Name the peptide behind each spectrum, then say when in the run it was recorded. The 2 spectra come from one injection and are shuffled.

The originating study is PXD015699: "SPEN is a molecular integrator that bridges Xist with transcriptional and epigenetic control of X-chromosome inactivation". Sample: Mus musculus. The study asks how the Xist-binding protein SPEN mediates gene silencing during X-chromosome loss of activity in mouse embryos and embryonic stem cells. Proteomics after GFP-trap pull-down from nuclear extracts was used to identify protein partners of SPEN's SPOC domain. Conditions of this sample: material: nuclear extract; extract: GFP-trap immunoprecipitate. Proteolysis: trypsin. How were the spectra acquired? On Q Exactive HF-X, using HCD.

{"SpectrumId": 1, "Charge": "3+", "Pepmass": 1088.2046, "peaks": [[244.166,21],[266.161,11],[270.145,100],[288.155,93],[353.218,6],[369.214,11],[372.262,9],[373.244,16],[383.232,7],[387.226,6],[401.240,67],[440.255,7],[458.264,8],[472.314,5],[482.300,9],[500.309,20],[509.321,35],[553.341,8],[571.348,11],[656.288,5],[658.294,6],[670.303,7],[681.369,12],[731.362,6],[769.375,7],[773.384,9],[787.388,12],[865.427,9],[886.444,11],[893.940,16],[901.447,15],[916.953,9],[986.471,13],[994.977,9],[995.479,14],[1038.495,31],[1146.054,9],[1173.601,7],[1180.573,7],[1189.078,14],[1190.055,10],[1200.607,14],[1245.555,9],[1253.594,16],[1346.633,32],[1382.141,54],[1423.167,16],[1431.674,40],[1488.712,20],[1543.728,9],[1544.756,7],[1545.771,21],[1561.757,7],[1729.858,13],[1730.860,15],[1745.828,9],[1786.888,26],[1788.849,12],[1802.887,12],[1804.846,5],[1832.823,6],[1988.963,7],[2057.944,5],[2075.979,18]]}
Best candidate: SSIIVAADESTISW[Oxidation]GPSPTFGELGYGDHKPK
Probability: 90%
Lower-ranked matches: nothing close
Fragment assignments:
ion	m/z
y(2)	244.166
internal HK	266.161
b(3)-H2O	270.145
b(3)	288.155
y(3)	372.262
a(4)	373.244
b(4)-H2O	383.232
b(4)	401.240
a(5)	472.314
b(5)-H2O	482.300
b(5)	500.309
y(4)	509.321
b(6)-H2O	553.341
b(6)	571.348
y(6)	681.369
y(14)++	773.384
y(16)++	865.427
b(9)	886.444
y(17)++	893.940
y(8)	901.447
y(18)-NH3++	986.471
y(18)++	994.977
y(18)++ 13C	995.479
y(19)++	1038.495
y(22)-NH3++	1180.573
y(22)++	1189.078
y(11)	1200.607
y(23)++	1253.594
y(25)++	1346.633
y(26)++	1382.141
y(27)-NH3++	1423.167
y(27)++	1431.674
y(29)++	1544.756
y(14)	1545.771
y(16)	1729.858
y(16) 13C	1730.860
y(17)	1786.888
y(18)	1988.963
y(19)-H2O	2057.944
y(19)	2075.979
RT (min): 74.9

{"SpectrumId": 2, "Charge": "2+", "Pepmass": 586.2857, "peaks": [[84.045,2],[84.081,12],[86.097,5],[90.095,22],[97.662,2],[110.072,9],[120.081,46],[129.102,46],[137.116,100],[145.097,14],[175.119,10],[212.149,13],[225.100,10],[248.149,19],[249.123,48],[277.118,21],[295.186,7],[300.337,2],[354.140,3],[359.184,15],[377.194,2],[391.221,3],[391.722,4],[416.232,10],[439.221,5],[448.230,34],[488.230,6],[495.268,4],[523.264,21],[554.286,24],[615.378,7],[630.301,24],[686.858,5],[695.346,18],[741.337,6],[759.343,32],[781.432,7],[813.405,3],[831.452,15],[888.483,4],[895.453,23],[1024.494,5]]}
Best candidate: FEK[Label:13C(6)15N(2)]EAAEM[Oxidation]GK[Label:13C(6)15N(2)]
Probability: 99%
Lower-ranked matches: nothing close
Fragment assignments:
ion	m/z
imm E-H2O	84.045
imm F	120.081
y(1)-H2O	137.116
y(2)	212.149
a(2)	249.123
b(2)	277.118
y(3)-CH4SO	295.186
y(3)	359.184
y(8)-CH4SO++	416.232
y(8)-H2O++	439.221
y(8)++	448.230
y(4)	488.230
y(5)-CH4SO	495.268
p-CH4SO++	554.286
y(6)	630.301
y(7)-CH4SO	695.346
y(7)-H2O	741.337
y(7)	759.343
y(8)-CH4SO	831.452
y(8)	895.453
y(9)	1024.494
RT (min): 18.4